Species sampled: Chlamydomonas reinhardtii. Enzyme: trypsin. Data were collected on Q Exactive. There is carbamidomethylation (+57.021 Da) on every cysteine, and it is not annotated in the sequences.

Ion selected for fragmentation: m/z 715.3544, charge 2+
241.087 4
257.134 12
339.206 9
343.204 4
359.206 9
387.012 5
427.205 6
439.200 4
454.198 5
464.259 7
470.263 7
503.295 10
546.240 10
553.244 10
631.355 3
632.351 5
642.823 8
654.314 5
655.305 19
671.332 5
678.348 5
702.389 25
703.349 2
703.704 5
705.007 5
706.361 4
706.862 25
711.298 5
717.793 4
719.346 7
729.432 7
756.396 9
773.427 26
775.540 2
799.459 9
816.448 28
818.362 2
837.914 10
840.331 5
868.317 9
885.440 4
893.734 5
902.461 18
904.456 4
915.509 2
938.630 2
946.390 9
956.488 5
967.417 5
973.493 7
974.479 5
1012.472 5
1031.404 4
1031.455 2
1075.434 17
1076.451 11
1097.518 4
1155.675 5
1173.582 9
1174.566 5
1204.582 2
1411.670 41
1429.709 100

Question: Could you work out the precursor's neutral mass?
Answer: It comes to 1428.694 Da, via (m/z − 1.00728) × 2.

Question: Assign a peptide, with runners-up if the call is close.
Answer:
#1 QQAEAEAAQGLSAR (0.99)

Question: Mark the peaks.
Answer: 503.295 y5, 631.355 y6, 702.389 y7, 773.427 y8, 902.461 y9, 973.493 y10, 1173.582 y12, 1097.518 b11, 756.396 y8-NH3, 885.440 y9-NH3, 956.488 y10-NH3, 642.823 y13-NH3++, 439.200 b4-H2O, 711.298 b7-NH3, 967.417 b10-NH3, 706.361 p-H2O++, 1429.709 p

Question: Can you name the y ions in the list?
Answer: y5, y6, y7, y8, y9, y10 and y12.

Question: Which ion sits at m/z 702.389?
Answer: m/z 702.389 corresponds to y7, i.e. the last 7 residues (AQGLSAR), charge 1+.

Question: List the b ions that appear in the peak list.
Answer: b11.

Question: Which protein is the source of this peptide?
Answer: Uncharacterized protein (CHLRE_06g278098v5, A0A2K3DNT9), residues 485 to 498.